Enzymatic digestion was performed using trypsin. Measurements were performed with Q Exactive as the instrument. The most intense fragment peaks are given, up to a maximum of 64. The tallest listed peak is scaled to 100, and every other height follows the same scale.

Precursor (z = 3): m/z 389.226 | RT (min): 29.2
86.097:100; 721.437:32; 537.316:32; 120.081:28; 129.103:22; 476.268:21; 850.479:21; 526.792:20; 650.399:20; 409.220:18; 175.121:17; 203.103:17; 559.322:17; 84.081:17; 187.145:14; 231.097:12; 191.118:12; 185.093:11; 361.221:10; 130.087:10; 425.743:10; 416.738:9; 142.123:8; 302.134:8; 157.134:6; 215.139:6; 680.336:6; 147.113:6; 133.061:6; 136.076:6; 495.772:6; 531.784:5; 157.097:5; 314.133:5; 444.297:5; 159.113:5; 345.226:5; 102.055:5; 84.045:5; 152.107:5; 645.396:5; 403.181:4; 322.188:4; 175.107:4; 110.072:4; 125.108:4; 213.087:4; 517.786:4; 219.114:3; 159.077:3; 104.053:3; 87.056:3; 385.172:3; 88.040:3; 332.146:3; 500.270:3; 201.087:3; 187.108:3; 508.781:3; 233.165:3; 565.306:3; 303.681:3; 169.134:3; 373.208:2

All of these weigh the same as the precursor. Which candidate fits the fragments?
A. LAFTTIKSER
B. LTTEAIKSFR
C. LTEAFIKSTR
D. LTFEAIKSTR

B

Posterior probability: 0.99
Annotated peaks:
y(1): 175.12
y(2): 322.19
y(3): 409.22
y(4): 537.32
y(5): 650.40
y(6): 721.44
y(6)++: 361.22
y(7): 850.48
y(7)++: 425.74
y(8)++: 476.27
y(9)++: 526.79
b(2): 215.14
y(7)-H2O++: 416.74
y(9)-H2O++: 517.79
a(2): 187.15
int TT-CO: 175.11
int TT-H2O: 185.09
int EA: 201.09
int TT: 203.10
int TE-H2O: 213.09
int TE: 231.10
int TEA: 302.13
int TTE-H2O: 314.13
int TTE: 332.15
int TTEA: 403.18
imm. E-H2O: 84.05
imm. K-NH3: 84.08
imm. L/I: 86.10
imm. E: 102.06
imm. F: 120.08